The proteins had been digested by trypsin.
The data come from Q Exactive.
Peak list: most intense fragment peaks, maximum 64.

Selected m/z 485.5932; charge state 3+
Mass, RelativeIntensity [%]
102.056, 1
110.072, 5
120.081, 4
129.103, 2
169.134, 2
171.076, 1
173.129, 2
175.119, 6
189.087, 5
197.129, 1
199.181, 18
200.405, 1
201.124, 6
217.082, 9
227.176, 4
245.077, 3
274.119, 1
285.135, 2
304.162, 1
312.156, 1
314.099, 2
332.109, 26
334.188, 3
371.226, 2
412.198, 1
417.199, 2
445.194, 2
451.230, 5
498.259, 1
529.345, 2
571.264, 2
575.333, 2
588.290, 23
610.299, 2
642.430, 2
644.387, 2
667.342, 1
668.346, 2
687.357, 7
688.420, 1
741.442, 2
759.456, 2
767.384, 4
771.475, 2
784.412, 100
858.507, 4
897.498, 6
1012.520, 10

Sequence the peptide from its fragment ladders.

With m/z 485.5932 and charge 3+, the precursor has a neutral mass of 1453.758 Da.

We read the y series from the C-terminus, starting from water plus a proton (19.018):
y1 175.119: +156.101 = R
y2 304.162: +129.043 = E
y3 451.230: +147.068 = F
y4 588.290: +137.060 = H
y5 687.357: +99.067 = V
y6 784.412: +97.055 = P
y7 897.498: +113.086 = L/I
y8 1012.520: +115.022 = D
Step from the last y ion to MH+: 442.25 = a stretch that the mass alone does not identify

Reading, N- to C-terminus: [442.25 Da]DLPVHFER (unresolved stretches are given as masses). L = Leu or Ile.

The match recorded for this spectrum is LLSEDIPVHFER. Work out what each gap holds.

442.25 = LLSE (calculated 442.243)
Total: 1453.757 Da calculated, 1453.758 Da from the precursor.

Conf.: secure
Fragment annotation: 175.12 y1, 304.16 y2, 451.23 y3, 588.29 y4, 687.36 y5, 784.41 y6, 897.50 y7, 1012.52 y8, 227.18 b2, 571.26 y4-NH3, 767.38 y6-NH3, 199.18 a2, 169.13 PV-CO internal, 189.09 SE-CO internal, 197.13 PV internal, 217.08 SE internal, 245.08 ED internal, 285.14 HF internal, 314.10 SED-H2O internal, 332.11 SED internal, 334.19 PVH internal, 445.19 LSED internal, 610.30 PVHFE internal, 102.06 imm(E), 110.07 imm(H), 120.08 imm(F)
Probable co-eluting peptide: LSEILIQR (2+, m/z 486.30): 201.12 b2, 529.35 y4, 642.43 y5, 771.48 y6, 858.51 y7